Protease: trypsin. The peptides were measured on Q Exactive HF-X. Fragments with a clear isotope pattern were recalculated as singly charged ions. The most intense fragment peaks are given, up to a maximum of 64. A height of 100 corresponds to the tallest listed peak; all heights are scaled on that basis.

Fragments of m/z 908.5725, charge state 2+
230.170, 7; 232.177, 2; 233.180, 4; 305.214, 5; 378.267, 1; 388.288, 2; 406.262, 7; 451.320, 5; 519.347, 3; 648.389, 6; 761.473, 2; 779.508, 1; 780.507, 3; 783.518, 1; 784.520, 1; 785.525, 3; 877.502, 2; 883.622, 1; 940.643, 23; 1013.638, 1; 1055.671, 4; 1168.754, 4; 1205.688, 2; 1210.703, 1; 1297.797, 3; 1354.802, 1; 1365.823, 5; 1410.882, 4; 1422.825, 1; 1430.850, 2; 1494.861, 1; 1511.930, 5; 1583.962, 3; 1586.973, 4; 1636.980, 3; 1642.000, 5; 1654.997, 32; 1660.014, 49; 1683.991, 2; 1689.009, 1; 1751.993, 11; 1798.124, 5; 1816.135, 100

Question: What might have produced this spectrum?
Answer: [+304.2071]-TIELDGK[+304.2071]K[+304.2071]
P(correct): 0.99

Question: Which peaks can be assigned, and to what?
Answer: y1 (451.320), y2 (883.622), y3 (940.643), y4 (1055.671), y5 (1168.754), y6 (1297.797), y7 (1410.882), b1 (406.262), b2 (519.347), b3 (648.389), b4 (761.473), b7 (1365.823), a1 (378.267), precursor (1816.135), tag ion (305.214)

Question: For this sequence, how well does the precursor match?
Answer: That is an error of +0.9 ppm, since the calculated m/z is 908.5716.

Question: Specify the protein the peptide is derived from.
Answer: small monomeric GTPase (RAB8A, A0A9F2R1Q9), residues 49 to 56 (shared; other genes: 1).

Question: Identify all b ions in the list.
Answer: b1, b2, b3, b4 and b7.

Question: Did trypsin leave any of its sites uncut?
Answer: Missed sites: 1, after K7.